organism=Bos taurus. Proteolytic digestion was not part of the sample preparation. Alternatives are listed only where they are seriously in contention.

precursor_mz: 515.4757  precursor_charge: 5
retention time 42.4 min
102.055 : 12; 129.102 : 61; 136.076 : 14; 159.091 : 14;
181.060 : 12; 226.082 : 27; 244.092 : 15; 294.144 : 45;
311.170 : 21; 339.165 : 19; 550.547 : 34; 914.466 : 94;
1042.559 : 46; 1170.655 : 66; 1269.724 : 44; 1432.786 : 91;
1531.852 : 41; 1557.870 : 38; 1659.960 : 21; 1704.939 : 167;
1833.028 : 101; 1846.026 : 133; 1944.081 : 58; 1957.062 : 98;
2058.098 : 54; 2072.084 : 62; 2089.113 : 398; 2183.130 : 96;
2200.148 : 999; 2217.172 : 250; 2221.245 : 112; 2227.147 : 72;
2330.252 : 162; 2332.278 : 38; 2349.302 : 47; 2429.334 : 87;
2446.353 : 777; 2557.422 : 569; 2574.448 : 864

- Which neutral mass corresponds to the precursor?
  (m/z − 1.00728) × 5 = 2572.342 Da.

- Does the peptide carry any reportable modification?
  No reportable modification.

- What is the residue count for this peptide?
  It contains 20 residues.

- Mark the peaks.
  914.466,y7
1042.559,y8
1170.655,y9
1269.724,y10
1432.786,y11
1531.852,y12
1659.960,y13
1846.026,y14
2089.113,y16
2217.172,y17
2330.252,y18
244.092,b2
1957.062,y15-H2O
2072.084,y16-NH3
2200.148,y17-NH3
226.082,b2-H2O
339.165,b3-H2O
102.055,a1
136.076,imm. Y
159.091,imm. W

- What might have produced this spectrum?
  ENIQNEWKVYVKKPLDREER (99%)
Probably co-isolated: KPQFLQKFYKIRLPEREKPE [z=5] - y12 1557.870, y13 1704.939, y14 1833.028, y17 2221.245, y18 2349.302, y19 2446.353